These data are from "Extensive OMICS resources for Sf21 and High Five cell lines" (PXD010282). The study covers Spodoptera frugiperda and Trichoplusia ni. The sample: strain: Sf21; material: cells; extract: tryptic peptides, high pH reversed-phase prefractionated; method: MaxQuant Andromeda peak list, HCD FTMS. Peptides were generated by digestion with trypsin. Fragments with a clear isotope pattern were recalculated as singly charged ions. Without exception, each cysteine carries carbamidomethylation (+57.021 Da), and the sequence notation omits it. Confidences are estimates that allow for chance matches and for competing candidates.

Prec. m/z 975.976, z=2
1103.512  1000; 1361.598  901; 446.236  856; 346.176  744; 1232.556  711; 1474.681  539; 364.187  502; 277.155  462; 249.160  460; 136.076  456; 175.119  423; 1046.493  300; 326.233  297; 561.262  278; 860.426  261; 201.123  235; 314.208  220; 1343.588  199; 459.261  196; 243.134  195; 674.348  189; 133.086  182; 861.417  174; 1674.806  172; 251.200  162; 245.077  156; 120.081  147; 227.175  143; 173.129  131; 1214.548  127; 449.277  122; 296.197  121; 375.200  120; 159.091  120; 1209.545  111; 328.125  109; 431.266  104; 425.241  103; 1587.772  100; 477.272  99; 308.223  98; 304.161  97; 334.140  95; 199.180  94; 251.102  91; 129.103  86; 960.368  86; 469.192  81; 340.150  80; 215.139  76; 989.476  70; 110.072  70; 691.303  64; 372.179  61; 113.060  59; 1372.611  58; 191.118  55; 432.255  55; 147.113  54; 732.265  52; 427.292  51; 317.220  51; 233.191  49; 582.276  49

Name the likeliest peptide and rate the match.
  LYSLLEEGGEWLDAAER, 99%

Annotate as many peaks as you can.
1103.51 y10+, 1361.60 y12+, 446.24 y4+, 346.18 b3-H2O+, 1232.56 y11+, 1474.68 y13+, 364.19 b3+, 277.16 b2+, 249.16 a2+, 136.08 Y immonium, 175.12 y1+, 1046.49 y9+, 561.26 y5+, 860.43 y7+, 201.12 int(SL), 314.21 int(SLL), 1343.59 y12-H2O+, 459.26 b4-H2O+, 243.13 int(LE), 674.35 y6+, 1674.81 y15+, 227.18 int(LL), 173.13 int(SL-CO), 1214.55 y11-H2O+, 449.28 a4+, 296.20 int(SLL-H2O), 375.20 y3+, 159.09 W immonium, 1587.77 y14+, 477.27 b4+, 304.16 y2+, 199.18 int(LL-CO), 251.10 int(YS), 215.14 int(LE-CO), 989.48 y8+, 372.18 int(LEE)

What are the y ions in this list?
y1, y2, y3, y4, y5, y6, y7, y8, y9, y10, y11, y12, y13, y14 and y15.

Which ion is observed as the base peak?
m/z 1103.512 = y10+; the last 10 residues (GGEWLDAAER), charge 1+.

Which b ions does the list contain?
b2, b3 and b4.